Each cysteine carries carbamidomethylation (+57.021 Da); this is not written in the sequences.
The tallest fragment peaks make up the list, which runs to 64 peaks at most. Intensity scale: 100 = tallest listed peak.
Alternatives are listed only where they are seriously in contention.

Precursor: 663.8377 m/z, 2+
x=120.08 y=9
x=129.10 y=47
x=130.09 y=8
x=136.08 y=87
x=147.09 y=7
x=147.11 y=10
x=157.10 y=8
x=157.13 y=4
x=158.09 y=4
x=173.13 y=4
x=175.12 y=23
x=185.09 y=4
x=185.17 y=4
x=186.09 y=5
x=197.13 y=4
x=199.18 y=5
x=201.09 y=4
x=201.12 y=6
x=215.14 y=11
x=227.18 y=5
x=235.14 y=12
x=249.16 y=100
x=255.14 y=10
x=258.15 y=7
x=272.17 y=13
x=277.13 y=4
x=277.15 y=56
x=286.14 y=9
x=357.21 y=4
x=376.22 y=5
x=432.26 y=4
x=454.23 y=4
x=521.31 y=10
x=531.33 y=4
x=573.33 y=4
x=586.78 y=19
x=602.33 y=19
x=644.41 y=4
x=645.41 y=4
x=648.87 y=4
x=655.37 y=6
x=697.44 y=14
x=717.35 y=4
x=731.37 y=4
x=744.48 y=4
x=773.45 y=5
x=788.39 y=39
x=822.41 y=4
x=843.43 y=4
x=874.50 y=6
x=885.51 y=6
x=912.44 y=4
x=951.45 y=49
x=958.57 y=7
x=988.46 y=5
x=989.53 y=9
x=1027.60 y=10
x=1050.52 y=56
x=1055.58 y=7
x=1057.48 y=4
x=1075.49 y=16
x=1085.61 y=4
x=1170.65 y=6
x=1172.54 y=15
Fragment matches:
  136.08 Imm-Y
  158.09 internal GQ-CO
  186.09 internal GQ
  249.16 a(2)
  277.15 b(2)
  376.22 b(3)
  602.33 y(5)
  731.37 y(6)
  788.39 y(7)
  951.45 y(8)
  1050.52 y(9)
Proposed sequence: YIVYGEGQIRE
Confidence: 99%
Modified residues: none | Molecular formula: C60H91N15O19 | Calculated mass: 1325.6616 Da | Precursor error: -0.5 ppm | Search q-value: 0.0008 | Neutral mass: 1325.661 Da | Residues the ladder does not order: Y1-I2, G7-E11

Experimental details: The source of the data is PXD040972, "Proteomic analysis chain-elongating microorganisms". Experimental condition: organism: Clostridium kluyveri-dominated enrichment culture; material: cell pellet; medium: mineral medium. Protease for the digest: trypsin. MS instrument: Q Exactive | fragmentation: HCD.